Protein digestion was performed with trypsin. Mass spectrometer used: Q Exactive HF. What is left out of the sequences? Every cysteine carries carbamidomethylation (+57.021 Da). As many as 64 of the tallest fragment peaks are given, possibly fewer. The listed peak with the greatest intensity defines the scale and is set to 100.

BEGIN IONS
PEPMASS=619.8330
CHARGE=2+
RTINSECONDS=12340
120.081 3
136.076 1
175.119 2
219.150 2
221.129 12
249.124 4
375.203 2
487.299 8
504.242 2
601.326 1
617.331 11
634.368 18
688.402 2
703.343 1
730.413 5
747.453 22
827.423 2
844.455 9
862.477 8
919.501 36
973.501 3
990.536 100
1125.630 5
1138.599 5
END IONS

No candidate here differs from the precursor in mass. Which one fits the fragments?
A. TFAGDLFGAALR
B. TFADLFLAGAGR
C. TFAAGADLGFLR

A
b and y ions matched to peaks: 8 for A, 4 for B and 4 for C.

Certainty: confident
Assigned peaks:
m/z 990.536: y10
m/z 919.501: y9
m/z 747.453: y7
m/z 634.368: y6
m/z 221.129: a2
m/z 862.477: y8
m/z 487.299: y5
m/z 249.124: b2
m/z 120.081: imm F
m/z 175.119: y1